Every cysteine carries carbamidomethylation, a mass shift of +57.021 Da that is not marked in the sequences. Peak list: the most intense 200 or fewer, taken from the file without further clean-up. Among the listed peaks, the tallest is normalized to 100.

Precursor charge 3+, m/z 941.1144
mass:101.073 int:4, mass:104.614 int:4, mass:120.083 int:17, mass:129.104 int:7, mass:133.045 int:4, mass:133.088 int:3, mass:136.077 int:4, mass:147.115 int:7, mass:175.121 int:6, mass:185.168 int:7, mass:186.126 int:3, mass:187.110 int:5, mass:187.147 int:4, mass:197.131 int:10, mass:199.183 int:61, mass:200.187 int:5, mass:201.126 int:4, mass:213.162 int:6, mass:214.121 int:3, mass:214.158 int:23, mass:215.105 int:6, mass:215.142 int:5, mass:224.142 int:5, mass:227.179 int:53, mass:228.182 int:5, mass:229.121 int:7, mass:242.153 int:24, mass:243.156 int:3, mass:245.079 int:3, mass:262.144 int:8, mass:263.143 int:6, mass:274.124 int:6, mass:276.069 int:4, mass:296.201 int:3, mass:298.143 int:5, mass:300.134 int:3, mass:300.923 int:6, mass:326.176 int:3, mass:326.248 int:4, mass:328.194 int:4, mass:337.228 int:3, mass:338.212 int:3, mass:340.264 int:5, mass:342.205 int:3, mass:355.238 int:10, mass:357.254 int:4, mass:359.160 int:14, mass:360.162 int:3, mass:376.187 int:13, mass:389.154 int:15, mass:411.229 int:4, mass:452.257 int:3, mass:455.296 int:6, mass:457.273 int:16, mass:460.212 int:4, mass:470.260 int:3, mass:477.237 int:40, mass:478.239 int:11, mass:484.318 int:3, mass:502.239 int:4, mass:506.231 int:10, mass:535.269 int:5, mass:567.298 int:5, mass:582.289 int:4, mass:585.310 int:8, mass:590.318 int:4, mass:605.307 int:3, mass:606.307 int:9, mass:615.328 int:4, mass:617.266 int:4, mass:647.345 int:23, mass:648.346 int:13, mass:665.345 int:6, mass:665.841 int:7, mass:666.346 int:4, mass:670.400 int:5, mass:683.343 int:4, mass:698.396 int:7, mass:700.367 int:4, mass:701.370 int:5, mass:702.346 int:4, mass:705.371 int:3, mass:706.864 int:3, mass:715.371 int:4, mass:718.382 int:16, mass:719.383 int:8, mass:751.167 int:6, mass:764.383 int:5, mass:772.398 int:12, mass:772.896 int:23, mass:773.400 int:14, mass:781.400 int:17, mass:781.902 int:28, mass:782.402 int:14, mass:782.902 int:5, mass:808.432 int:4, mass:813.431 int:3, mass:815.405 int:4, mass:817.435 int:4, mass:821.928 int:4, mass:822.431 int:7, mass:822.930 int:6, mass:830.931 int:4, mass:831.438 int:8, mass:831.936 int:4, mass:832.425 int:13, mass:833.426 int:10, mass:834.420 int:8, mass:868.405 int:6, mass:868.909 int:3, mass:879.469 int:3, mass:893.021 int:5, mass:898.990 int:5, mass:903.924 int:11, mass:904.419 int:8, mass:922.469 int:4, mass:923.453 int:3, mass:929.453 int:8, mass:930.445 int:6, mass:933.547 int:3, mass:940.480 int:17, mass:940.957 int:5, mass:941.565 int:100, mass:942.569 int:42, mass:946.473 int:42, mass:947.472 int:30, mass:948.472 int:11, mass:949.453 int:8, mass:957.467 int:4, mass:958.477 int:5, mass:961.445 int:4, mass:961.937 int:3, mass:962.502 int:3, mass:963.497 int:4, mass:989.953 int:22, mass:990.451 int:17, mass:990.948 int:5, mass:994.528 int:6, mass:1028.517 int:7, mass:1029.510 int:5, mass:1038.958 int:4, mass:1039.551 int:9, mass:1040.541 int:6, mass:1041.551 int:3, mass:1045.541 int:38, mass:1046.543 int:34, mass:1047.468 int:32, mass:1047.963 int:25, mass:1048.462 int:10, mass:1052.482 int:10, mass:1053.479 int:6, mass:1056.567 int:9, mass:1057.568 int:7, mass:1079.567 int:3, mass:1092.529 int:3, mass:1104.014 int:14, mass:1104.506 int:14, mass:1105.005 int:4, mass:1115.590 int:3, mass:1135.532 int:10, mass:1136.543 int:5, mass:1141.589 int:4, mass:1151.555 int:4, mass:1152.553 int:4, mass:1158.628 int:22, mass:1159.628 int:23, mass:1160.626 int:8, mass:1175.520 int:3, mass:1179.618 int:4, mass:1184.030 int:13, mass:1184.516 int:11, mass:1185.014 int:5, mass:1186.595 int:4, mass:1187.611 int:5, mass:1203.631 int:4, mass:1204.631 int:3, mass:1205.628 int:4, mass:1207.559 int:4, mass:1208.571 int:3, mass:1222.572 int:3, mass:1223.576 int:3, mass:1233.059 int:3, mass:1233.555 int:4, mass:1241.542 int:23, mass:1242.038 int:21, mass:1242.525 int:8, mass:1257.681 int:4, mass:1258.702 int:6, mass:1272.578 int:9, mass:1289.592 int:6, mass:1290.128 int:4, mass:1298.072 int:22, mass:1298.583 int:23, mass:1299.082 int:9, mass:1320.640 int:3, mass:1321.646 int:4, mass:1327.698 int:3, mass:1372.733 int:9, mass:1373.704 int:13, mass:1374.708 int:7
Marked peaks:
* 175.121 = y1
* 535.269 = y4
* 606.307 = y5
* 705.371 = y6
* 949.453 = y8
* 1135.532 = y9
* 1272.578 = y10
* 868.405 = y14^2+
* 903.924 = y15^2+
* 961.445 = y16^2+
* 989.953 = y17^2+
* 1047.468 = y18^2+
* 1104.014 = y19^2+
* 1184.030 = y20^2+
* 1241.542 = y21^2+
* 1298.072 = y22^2+
* 227.179 = b2
* 340.264 = b3
* 455.296 = b4
* 615.328 = b5
* 1038.958 = y18-NH3^2+
* 1175.520 = y20-NH3^2+
* 1222.572 = b22-NH3^2+
* 199.183 = a2
* 342.205 = int. ILD
* 389.154 = int. LDC
* 502.239 = int. ILDC
* 120.083 = imm. F
* 133.045 = imm. C(cam)
* 200.187 = a2 M+1
* 228.182 = b2 M+1
* 868.909 = y14^2+ M+1
* 904.419 = y15^2+ M+1
* 990.451 = y17^2+ M+1
* 990.948 = y17^2+ M+2
* 1047.963 = y18^2+ M+1
* 1048.462 = y18^2+ M+2
* 1104.506 = y19^2+ M+1
* 1105.005 = y19^2+ M+2
* 1136.543 = y9 M+1
* 1242.038 = y21^2+ M+1
* 1298.583 = y22^2+ M+1
* 1299.082 = y22^2+ M+2
Likeliest peptide: LILDCLN[Deamidated]GDATNFTHWDEVASSWR
Certainty: very strong
PTMs: deamidation on N7 | Precursor mass error: +14.2 ppm | Matched intensity: 29% | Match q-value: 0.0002 | Protein match: Glucose-6-phosphate 1-dehydrogenase (zwf, A0AAW9JP76) | Residues: 424-447 | Taxon: Carnobacterium maltaromaticum | Neutral mass: 2820.321 Da | Residues the ladder does not order: T11-T14, D17-E18, S21-W23

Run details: Recorded for this sample: material: bacterial cells; medium: meat simulation medium; time: exponential growth phase. The enzyme used for digestion was trypsin. The mass spectrometer used was Q Exactive HF-X, with HCD as the fragmentation method.